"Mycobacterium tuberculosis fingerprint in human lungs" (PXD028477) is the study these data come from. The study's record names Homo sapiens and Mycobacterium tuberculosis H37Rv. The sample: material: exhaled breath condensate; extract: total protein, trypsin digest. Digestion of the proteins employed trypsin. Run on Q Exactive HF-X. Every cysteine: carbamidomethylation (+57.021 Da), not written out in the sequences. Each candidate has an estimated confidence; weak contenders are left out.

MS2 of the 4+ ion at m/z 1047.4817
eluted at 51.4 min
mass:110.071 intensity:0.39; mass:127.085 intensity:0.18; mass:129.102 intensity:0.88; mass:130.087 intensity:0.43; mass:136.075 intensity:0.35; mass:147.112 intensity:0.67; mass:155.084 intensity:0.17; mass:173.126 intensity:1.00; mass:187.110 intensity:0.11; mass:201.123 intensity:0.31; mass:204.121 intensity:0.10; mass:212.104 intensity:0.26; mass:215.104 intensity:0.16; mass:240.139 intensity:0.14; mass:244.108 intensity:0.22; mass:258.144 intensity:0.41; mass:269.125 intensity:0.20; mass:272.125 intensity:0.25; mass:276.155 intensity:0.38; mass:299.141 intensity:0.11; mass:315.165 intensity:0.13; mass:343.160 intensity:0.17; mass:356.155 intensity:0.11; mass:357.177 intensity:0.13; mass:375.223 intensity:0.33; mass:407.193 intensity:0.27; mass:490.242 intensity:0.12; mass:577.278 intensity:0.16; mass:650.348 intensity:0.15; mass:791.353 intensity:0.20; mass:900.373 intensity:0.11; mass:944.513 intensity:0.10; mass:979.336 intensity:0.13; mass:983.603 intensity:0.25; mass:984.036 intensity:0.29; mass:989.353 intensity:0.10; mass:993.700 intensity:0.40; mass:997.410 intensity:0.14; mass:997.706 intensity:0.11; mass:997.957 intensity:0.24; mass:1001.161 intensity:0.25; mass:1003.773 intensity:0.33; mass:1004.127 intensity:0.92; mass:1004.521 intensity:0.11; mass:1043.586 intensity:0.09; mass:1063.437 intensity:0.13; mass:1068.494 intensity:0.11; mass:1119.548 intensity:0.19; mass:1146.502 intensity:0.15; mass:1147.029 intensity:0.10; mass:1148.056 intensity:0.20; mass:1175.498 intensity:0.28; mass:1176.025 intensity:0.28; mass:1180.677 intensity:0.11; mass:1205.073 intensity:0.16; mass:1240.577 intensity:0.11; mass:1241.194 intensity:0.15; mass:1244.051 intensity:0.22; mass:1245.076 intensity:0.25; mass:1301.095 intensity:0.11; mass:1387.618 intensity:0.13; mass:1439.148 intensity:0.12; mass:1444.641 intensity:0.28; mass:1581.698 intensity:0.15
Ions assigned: y1-H2O (129.10) | y1 (147.11) | y1-NH3 (130.09) | y2-H2O (258.14) | immonium H (110.07) | y2 (276.16) | immonium Y (136.08) | y3 (375.22) | y12 (1444.64) | int(GPG) (212.10) | y13 2+ (791.35) | int(GPN) (269.13) | y20 2+ (1148.06) | y19 2+ (1119.55) | y21 2+ (1205.07) | y5 (577.28) | y13 (1581.70) | y11 (1387.62) | y8 (1063.44) | b4 (357.18) | int(GPNS) (356.16) | y7 (900.37)
Proposed peptides:
1) DGALCMEKSLGPNSCSANGPGLYLIHGPNLYCYSDVEK - fairly confident, 90%
PTMs: only the fixed ones
Theoretical neutral mass: 4185.8904 Da
Precursor mass error: +1.7 ppm
Bond coverage: 13 of 37
Observed mass: 4185.898 Da
Termini: one end was not made by the enzyme
Order not fixed by the main ion series: D1-L4, C5-A17, P20-I25, P28-L30, C32-Y33, S34-D35